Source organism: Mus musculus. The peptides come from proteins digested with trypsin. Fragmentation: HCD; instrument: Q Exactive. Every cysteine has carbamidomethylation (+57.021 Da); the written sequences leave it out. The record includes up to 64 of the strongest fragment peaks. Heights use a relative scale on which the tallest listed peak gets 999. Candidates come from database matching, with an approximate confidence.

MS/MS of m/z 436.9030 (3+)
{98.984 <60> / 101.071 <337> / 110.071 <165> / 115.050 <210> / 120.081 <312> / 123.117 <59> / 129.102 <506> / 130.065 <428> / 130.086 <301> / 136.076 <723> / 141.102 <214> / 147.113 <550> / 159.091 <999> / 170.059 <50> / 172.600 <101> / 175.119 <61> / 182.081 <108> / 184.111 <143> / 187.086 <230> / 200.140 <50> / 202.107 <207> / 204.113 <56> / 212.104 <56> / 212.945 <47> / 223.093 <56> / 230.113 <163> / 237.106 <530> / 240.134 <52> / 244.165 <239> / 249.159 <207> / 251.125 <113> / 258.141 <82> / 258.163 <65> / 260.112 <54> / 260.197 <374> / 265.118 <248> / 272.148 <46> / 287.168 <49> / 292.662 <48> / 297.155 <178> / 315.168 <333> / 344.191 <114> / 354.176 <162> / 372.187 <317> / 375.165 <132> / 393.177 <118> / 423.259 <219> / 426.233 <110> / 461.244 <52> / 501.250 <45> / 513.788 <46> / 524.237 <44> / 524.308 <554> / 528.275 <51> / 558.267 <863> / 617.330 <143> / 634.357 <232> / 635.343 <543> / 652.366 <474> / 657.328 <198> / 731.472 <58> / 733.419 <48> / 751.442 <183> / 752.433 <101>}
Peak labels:
101.071,Q immonium
129.102,y1-H2O
130.086,y1-NH3
136.076,Y immonium
147.113,y1
159.091,W immonium
212.104,internal QT-H2O
230.113,internal QT
260.197,y2
265.118,internal TY
344.191,a2
354.176,b2-H2O
372.187,b2
375.165,internal QTY-H2O
393.177,internal QTY
423.259,y3
524.308,y4
558.267,b3
634.357,y5-H2O
635.343,y5-NH3
652.366,y5
657.328,b4
733.419,y6-H2O
751.442,y6
Assignment: K(gg)EWVQTYIK
How sure: near certain, 99%
Runners-up: none
Elemental formula: C61H93N15O17; Calculated monoisotopic mass: 1307.6874 Da; Error: -0.2 ppm; Bond coverage: 7 of 8; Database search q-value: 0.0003; Protein match: C-C motif chemokine 2 (Ccl2, P10148); Protein's organism: Mus musculus; Neutral mass: 1307.687 Da; Stretches of unproven order: K1-E2